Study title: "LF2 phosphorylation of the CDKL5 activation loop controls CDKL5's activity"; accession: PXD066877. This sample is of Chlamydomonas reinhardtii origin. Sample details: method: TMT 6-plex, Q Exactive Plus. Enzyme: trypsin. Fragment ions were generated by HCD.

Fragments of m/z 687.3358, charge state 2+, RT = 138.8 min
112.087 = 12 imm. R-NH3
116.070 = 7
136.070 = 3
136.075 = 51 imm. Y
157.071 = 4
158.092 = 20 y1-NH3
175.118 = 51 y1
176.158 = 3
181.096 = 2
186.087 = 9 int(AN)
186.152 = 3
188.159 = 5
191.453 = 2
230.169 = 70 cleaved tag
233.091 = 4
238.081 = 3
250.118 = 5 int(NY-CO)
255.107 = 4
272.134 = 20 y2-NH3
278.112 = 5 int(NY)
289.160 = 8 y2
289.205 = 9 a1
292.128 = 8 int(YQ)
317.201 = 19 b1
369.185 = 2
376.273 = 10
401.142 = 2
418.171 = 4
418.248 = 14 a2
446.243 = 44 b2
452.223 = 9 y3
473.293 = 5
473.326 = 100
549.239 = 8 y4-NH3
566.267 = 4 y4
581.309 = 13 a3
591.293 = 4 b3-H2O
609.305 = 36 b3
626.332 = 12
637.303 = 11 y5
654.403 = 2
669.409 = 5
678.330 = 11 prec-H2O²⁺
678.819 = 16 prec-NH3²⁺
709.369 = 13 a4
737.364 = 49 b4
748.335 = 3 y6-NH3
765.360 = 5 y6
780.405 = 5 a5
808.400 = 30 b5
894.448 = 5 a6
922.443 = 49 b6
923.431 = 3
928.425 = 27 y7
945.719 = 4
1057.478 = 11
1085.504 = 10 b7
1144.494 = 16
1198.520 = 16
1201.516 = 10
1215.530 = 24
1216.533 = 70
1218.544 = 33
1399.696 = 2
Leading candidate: [+229.1629]-SEYQANYNR (confidence 99%)
Chemical formula: C56[13C]4H89N16[15N]O20; Theoretical neutral mass: 1372.6574 Da; Species: Chlamydomonas reinhardtii; Residues whose order the peaks leave open: none